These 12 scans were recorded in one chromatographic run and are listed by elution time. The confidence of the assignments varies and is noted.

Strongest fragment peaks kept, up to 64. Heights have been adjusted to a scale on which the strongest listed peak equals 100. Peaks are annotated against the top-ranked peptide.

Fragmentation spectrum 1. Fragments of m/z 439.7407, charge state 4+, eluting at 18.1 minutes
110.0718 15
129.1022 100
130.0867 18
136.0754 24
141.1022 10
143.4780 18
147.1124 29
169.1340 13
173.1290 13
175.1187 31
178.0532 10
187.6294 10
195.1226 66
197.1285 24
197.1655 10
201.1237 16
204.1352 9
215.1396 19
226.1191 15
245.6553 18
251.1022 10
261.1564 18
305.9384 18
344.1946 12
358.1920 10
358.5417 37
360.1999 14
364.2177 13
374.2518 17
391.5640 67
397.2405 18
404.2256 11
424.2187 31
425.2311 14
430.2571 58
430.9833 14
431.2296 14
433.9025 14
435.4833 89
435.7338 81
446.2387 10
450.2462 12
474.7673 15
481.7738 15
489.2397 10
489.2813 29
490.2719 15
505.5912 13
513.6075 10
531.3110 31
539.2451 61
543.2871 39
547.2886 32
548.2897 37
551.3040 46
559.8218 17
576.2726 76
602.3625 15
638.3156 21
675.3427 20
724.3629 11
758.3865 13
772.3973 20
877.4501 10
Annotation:
m/z 129.1022: y1-H2O
m/z 435.4833: precursor-NH3++++
m/z 435.7338: precursor-NH3++++ iso1
m/z 539.2451: y4
m/z 551.3040: b9-NH3++
m/z 543.2871: y13+++
m/z 424.2187: y3
m/z 147.1124: y1
m/z 136.0754: Imm-Y
m/z 638.3156: y5
m/z 261.1564: y2
m/z 130.0867: y1-NH3
m/z 559.8218: b9++
m/z 110.0718: Imm-H
m/z 433.9025: y10+++
m/z 505.5912: y12+++
m/z 446.2387: b7-NH3++
Possible peptides:
1. KLSQEH[Carbamidomethyl]KPLVDYNK (prob. 20%)
2. KLSQEHK[Carbamidomethyl]PLVDYNK (prob. 20%)
3. K[Carbamidomethyl]LSQEHKPLVDYNK (prob. 15%)
4. [Carbamidomethyl]-KLSQEHKPLVDYNK (prob. 10%)
5. something else (prob. 35%)
These differ only in where the modification sits.

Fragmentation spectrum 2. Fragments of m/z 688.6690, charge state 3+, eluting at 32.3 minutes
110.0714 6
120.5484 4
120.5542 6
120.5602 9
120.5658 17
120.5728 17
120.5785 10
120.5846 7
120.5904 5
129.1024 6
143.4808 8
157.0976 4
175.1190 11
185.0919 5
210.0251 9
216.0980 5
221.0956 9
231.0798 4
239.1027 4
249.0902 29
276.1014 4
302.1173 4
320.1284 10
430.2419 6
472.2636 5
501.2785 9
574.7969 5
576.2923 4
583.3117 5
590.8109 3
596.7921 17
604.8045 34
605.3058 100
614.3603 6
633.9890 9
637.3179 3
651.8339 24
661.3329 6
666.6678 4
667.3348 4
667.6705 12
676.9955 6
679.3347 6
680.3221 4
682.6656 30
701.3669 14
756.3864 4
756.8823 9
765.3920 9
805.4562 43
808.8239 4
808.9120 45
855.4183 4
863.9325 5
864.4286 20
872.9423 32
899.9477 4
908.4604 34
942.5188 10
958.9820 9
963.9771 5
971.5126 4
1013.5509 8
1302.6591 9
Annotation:
m/z 808.9120: y13++
m/z 805.4562: y6
m/z 908.4604: y15++
m/z 872.9423: y14++
m/z 682.6656: precursor-H2O+++
m/z 249.0902: b2
m/z 651.8339: y10++
m/z 864.4286: y14-NH3++
m/z 701.3669: y11++
m/z 175.1190: y1
m/z 942.5188: y7
m/z 320.1284: b3
m/z 756.8823: y12-NH3++
m/z 221.0956: a2
m/z 958.9820: y16++
m/z 765.3920: y12++
m/z 1302.6591: y10
m/z 1013.5509: y8
m/z 110.0714: Imm-H
m/z 863.9325: y14-H2O++
m/z 185.0919: b2-CH4SO
m/z 216.0980: int(QS)
m/z 302.1173: b3-H2O
m/z 667.3348: precursor-CH4SO+++
m/z 231.0798: b2-H2O
m/z 756.3864: y12-H2O++
m/z 899.9477: y15-NH3++
Possible peptides:
1. M[Oxidation]TAQSQVSW[Oxidation]AHPEYIKR (prob. 75%)
2. something else (prob. 25%)

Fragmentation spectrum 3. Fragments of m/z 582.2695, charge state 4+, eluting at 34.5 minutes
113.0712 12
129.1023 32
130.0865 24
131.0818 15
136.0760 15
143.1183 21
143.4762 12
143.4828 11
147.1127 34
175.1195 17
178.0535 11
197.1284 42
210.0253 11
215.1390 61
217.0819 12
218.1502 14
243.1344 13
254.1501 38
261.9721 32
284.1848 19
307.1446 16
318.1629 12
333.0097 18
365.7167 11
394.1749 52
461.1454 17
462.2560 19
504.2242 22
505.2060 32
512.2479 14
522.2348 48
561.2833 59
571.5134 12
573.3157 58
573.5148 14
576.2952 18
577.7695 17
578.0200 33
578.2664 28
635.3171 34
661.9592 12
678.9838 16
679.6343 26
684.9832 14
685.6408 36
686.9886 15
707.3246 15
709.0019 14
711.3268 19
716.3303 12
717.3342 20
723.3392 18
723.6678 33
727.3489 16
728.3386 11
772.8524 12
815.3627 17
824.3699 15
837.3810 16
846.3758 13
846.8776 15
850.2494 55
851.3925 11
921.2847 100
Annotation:
m/z 394.1749: y3
m/z 522.2348: y4
m/z 254.1501: b3-H2O
m/z 685.6408: y18+++
m/z 147.1127: y1
m/z 635.3171: y5
m/z 723.6678: y19+++ iso1
m/z 578.0200: precursor-NH3++++
m/z 129.1023: y1-H2O
m/z 505.2060: y4-NH3
m/z 578.2664: precursor-NH3++++ iso1
m/z 130.0865: y1-NH3
m/z 504.2242: y4-H2O
m/z 723.3392: y19+++
m/z 577.7695: precursor-H2O++++
m/z 307.1446: y2
m/z 131.0818: a2
m/z 846.8776: b16++ iso1
m/z 512.2479: b10++
m/z 846.3758: b16++
m/z 772.8524: b15-H2O++
m/z 661.9592: y17+++
m/z 318.1629: y5++
m/z 851.3925: y7
Possible peptides:
1. GTIANDKGEHVSIESEIQSC[Carbamidomethyl]K, carrying an aluminium ion in place of three protons (+23.958 Da) at an undetermined site (prob. 90%)

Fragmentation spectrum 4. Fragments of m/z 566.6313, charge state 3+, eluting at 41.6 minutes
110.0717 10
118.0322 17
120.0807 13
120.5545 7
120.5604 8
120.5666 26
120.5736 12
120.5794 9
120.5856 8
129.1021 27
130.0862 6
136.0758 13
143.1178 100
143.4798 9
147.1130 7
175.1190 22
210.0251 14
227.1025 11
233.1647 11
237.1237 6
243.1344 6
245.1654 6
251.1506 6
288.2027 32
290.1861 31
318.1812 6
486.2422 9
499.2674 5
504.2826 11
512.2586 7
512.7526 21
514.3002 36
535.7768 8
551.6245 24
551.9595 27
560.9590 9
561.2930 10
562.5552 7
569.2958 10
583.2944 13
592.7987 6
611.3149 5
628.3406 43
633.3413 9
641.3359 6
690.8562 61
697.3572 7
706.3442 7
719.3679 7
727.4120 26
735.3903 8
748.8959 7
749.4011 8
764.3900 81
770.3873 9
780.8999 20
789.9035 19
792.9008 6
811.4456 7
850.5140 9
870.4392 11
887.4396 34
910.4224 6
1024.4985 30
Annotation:
m/z 143.1178: a1
m/z 764.3900: y12++
m/z 690.8562: y11++
m/z 628.3406: y5
m/z 514.3002: y4
m/z 887.4396: y7
m/z 288.2027: y2
m/z 290.1861: a2
m/z 1024.4985: y8
m/z 727.4120: y6
m/z 175.1190: y1
m/z 512.7526: y8++
m/z 120.0807: Imm-F
m/z 504.2826: int(FDKI)
m/z 227.1025: int(PE)
m/z 561.2930: precursor-NH3+++ iso1
m/z 569.2958: y9++
m/z 110.0717: Imm-H
m/z 560.9590: precursor-NH3+++
m/z 633.3413: y10++
m/z 486.2422: b7++
m/z 535.7768: b8++
m/z 811.4456: b6
m/z 243.1344: int(EI)
m/z 592.7987: b9++
m/z 251.1506: int(IH)
m/z 318.1812: b2
m/z 611.3149: y5-NH3
Possible peptides:
1. [Carbamidomethyl]-LFDKIHC[Carbamidomethyl]VNPEIR (prob. 65%)
2. something else (prob. 35%)

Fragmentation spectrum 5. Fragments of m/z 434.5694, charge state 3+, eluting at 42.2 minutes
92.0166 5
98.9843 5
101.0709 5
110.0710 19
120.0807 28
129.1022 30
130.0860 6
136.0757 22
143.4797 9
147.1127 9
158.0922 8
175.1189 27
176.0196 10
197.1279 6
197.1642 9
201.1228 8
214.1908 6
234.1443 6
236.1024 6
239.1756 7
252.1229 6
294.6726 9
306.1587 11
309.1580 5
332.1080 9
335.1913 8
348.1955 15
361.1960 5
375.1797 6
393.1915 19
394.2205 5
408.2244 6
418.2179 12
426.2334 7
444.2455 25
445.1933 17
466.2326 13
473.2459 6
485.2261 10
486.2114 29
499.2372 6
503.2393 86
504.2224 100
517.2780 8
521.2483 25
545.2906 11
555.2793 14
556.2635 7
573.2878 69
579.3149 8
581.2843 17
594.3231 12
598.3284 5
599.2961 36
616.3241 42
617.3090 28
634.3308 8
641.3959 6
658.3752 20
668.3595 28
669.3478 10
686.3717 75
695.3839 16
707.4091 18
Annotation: no ion series assigned
Possible peptides: unassigned

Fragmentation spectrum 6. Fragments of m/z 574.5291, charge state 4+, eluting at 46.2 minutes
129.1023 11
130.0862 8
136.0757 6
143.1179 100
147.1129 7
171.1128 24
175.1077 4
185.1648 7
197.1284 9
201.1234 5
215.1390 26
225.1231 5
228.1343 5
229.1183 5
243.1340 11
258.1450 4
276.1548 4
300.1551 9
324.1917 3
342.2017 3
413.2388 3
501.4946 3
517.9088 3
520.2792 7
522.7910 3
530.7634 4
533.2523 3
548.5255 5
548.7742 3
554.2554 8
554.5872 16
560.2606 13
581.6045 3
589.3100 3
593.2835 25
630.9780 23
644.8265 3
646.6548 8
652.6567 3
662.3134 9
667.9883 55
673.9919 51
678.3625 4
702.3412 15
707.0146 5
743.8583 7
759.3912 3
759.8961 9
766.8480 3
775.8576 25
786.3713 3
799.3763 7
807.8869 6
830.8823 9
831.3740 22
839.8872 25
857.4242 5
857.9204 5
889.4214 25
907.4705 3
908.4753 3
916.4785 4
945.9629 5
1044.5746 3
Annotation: no ion series assigned
Possible peptides: unassigned

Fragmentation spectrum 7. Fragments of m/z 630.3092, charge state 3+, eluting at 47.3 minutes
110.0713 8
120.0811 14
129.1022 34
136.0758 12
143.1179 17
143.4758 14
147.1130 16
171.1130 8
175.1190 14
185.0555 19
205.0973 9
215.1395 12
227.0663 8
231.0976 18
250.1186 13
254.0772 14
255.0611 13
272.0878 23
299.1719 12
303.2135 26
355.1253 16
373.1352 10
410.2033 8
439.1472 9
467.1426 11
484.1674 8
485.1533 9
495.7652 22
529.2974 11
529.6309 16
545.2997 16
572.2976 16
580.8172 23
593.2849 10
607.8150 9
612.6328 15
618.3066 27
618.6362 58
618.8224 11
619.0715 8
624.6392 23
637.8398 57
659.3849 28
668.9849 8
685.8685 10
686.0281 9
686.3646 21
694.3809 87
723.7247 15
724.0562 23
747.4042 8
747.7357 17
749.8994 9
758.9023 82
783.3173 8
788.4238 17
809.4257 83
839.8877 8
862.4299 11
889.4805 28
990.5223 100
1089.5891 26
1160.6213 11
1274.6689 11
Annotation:
m/z 990.5223: y8
m/z 694.3809: y12++
m/z 809.4257: y14++
m/z 758.9023: y13++
m/z 637.8398: y11++
m/z 129.1022: y1-H2O
m/z 659.3849: y5
m/z 889.4805: y7
m/z 1089.5891: y9
m/z 303.2135: y2
m/z 624.6392: precursor-NH3+++
m/z 272.0878: b2
m/z 580.8172: y10++
m/z 495.7652: y8++
m/z 231.0976: int(TE)
m/z 788.4238: y6
m/z 143.1179: int(AV-CO)
m/z 147.1130: y1
m/z 355.1253: b3-H2O
m/z 545.2997: y9++
m/z 254.0772: b2-H2O
m/z 255.0611: b2-NH3
m/z 299.1719: int(LNA)
m/z 1160.6213: y10
m/z 1274.6689: y11
m/z 373.1352: b3
m/z 685.8685: y12-NH3++
m/z 485.1533: b4-NH3
m/z 749.8994: y13-H2O++
m/z 171.1130: int(AV)
m/z 484.1674: b4-H2O
m/z 783.3173: b7-NH3
Possible peptides:
1. [Acetyl]-DNTELNAVTTELQDRK (prob. 40%)
2. something else (prob. 60%)

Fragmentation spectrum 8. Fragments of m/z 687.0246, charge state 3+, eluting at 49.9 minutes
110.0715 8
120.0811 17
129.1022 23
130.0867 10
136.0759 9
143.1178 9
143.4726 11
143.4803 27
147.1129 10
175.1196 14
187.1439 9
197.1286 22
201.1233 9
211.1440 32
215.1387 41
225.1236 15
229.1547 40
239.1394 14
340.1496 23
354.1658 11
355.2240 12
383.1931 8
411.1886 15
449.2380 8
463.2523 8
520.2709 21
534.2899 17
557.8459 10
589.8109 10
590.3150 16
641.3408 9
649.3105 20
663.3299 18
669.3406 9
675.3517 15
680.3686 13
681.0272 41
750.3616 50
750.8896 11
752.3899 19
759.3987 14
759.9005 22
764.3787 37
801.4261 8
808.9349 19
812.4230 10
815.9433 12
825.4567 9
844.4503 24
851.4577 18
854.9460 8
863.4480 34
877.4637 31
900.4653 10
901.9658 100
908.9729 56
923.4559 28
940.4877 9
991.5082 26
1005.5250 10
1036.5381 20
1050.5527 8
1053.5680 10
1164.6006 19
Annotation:
m/z 908.9729: y16++
m/z 681.0272: precursor-H2O+++
m/z 215.1387: a2
m/z 764.3787: y7
m/z 877.4637: y8
m/z 923.4559: b8-H2O
m/z 340.1496: b3-H2O
m/z 129.1022: y1-H2O
m/z 759.9005: y13++ iso1
m/z 520.2709: y5
m/z 1036.5381: b9-H2O
m/z 1164.6006: b10-H2O
m/z 851.4577: y15++
m/z 663.3299: y6
m/z 225.1236: y4++
m/z 411.1886: b4-H2O
m/z 759.3987: y13++
m/z 815.9433: y14++
m/z 750.8896: y13-NH3++
m/z 812.4230: b7
m/z 147.1129: y1
m/z 130.0867: y1-NH3
m/z 1005.5250: y9
m/z 900.4653: y16-NH3++
m/z 449.2380: y4
Possible peptides:
1. ELDALNRELQLTE[Methyl]ASSQK (prob. 45%)
2. something else (prob. 55%)

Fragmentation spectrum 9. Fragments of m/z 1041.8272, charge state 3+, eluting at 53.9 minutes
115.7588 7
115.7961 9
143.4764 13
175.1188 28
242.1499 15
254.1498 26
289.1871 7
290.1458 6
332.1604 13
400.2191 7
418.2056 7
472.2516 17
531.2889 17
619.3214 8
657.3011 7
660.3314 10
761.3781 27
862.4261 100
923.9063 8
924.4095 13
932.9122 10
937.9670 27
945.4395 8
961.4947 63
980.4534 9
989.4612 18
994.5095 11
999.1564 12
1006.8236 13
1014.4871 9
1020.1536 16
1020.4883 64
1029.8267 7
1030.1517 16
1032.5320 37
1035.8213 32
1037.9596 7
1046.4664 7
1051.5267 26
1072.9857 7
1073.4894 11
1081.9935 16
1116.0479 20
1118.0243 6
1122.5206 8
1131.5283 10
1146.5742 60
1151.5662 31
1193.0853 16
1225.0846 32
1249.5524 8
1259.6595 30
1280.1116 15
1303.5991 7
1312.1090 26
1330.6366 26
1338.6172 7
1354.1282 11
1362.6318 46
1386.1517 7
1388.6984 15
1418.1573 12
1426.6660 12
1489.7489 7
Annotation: no ion series assigned
Possible peptides: no reliable match

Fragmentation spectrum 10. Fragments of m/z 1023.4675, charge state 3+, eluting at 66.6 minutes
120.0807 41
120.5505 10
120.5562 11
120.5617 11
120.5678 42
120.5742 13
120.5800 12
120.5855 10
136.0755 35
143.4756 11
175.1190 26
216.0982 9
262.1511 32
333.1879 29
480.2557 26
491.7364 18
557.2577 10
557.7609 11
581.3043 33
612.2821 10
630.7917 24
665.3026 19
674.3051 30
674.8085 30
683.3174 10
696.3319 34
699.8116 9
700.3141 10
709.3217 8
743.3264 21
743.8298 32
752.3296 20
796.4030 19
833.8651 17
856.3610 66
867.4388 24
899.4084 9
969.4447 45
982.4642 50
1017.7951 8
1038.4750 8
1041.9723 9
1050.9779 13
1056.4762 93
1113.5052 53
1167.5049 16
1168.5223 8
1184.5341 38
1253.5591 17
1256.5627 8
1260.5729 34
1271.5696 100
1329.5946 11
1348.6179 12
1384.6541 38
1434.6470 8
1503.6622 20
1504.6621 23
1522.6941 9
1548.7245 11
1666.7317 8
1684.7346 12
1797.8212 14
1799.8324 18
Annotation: no ion series assigned
Possible peptides: unassigned

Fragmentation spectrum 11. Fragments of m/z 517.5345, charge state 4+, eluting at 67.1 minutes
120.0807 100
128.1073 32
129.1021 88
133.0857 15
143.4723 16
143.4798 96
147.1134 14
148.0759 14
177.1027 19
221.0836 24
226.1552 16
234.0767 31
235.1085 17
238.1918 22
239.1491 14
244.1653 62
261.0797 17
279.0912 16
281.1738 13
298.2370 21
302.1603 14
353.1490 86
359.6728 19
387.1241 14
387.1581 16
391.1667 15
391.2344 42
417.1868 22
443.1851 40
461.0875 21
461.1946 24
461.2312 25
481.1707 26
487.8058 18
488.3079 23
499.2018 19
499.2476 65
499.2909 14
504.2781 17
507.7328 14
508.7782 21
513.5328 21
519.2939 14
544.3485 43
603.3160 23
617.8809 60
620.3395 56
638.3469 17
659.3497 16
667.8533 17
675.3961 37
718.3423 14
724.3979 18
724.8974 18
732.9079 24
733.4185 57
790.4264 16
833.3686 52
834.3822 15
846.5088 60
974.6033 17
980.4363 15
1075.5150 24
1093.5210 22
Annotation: no ion series assigned
Possible peptides: unassigned

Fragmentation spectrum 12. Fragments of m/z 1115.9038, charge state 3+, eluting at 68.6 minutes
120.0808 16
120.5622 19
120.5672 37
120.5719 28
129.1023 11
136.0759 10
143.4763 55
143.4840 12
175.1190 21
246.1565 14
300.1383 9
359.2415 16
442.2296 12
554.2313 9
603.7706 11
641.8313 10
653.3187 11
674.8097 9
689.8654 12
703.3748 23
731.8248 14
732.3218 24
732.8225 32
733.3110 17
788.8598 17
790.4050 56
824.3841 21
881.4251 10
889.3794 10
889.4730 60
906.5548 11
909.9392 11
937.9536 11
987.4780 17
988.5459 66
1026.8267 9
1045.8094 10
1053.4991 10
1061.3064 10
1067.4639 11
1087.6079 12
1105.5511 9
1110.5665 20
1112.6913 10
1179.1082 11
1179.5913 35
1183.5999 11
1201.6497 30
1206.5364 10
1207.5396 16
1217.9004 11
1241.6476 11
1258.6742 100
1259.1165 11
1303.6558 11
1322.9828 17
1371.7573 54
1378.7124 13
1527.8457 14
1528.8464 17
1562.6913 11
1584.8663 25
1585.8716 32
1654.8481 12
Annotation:
m/z 1258.6742: y12
m/z 988.5459: y9
m/z 889.4730: y8
m/z 790.4050: y7
m/z 1371.7573: y13
m/z 1179.5913: b23++
m/z 732.8225: b13++
m/z 1585.8716: y16 iso1
m/z 1201.6497: y11
m/z 1584.8663: y16
m/z 703.3748: y6
m/z 175.1190: y1
m/z 1528.8464: y15 iso1
m/z 359.2415: y3
m/z 120.0808: Imm-F
m/z 1207.5396: b10
m/z 246.1565: y2
m/z 1527.8457: y15
m/z 1087.6079: y10
m/z 909.9392: b17++
m/z 1241.6476: y12-NH3
m/z 881.4251: b16++
Possible peptides:
1. M[Oxidation]K[Carbamyl]PGC[Carbamidomethyl]EQFAVAADIALGGVLGNVVVSTQDIAR (prob. 25%)
2. [Carbamyl]-M[Oxidation]KPGC[Carbamidomethyl]EQFAVAADIALGGVLGNVVVSTQDIAR (prob. 5%)
3. something else (prob. 70%)
These differ only in where the modification sits.

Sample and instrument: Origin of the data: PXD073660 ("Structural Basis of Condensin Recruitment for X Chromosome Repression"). Organism: Caenorhabditis elegans. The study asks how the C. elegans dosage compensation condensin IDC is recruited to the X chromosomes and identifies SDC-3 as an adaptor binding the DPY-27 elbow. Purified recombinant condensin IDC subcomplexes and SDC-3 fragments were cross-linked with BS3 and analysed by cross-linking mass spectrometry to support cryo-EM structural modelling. Recorded for this sample: treatment: BS3 cross-linking; dose: 0.5 mM BS3; extract: in-gel trypsin digest of cross-linked bands. The proteins were cleaved with trypsin. The instrument in this experiment was Orbitrap Ascend.